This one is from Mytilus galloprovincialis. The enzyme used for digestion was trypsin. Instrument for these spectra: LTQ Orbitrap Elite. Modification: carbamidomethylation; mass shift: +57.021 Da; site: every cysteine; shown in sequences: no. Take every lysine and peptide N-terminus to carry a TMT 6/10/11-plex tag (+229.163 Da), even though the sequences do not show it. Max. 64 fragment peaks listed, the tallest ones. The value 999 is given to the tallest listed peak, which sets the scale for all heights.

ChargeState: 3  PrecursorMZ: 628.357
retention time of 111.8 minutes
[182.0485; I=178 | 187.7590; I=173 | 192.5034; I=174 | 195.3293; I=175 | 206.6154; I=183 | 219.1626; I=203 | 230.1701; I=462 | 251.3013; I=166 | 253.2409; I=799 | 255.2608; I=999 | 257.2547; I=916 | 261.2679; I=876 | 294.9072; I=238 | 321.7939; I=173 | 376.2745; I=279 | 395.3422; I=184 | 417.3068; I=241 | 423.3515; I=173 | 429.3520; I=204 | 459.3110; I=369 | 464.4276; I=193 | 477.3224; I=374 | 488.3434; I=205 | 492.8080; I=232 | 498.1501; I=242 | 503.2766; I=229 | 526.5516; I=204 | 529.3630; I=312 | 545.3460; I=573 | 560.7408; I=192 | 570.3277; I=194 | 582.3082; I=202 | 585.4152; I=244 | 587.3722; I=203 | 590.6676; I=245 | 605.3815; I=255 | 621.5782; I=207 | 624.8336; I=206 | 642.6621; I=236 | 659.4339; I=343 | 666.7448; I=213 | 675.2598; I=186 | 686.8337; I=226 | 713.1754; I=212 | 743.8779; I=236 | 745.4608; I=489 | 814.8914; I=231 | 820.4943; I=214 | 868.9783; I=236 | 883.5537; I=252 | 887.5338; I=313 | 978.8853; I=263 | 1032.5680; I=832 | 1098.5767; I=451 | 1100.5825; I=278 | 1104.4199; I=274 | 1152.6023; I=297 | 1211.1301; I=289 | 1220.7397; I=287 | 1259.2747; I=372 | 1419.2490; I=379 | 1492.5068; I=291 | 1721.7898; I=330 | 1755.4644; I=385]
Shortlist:
1) ITTLSSAEM(ox)VQTK [99%]
PTMs: oxidation on M9 | Monoisotopic mass: 1882.0487 Da | Share of listed intensity explained: 19% | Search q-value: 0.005 | Protein: EF-hand domain-containing protein (MGAL_10B074860, A0A8B6GHU1) | Position in protein: 366-378
What each peak is: b8+ = 1032.5680; b3+ = 545.3460; b5+ = 745.4608; tag ion = 230.1701; y2+ = 477.3224; y2-H2O+ = 459.3110; y1+ = 376.2745; y3+ = 605.3815; y3-H2O+ = 587.3722